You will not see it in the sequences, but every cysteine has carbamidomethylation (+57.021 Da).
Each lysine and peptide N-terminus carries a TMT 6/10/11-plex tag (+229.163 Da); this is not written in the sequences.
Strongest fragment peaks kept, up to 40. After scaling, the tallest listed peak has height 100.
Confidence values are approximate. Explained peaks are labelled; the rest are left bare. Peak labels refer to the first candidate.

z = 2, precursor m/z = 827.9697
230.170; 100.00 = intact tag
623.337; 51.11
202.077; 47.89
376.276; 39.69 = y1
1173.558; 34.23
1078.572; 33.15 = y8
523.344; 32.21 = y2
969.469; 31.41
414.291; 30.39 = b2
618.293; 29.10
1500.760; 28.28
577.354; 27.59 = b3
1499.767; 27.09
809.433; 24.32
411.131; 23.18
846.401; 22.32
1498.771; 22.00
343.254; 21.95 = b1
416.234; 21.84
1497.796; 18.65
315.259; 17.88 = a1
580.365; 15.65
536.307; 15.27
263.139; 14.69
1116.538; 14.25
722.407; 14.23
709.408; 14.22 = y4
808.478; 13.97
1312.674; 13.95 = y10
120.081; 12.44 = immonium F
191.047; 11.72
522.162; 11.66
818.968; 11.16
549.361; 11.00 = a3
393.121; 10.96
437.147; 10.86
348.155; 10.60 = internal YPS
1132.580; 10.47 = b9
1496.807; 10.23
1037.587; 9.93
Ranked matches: {"IAYPSNAADFK": "90%"}
Modified residues: only the fixed ones
Molecular formula: C71[13C]8H121N15[15N]2O21
Precursor error: +7.0 ppm
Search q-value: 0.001
Observed mass: 1653.925 Da

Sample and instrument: The specimen is from Chryseobacterium sp. P567. Sample details: strain: WX1; material: cells; time: 24 h; medium: doxycycline degradation medium. Proteolysis was carried out with trypsin. Fragment spectra were generated by HCD and measured on Orbitrap Exploris 480.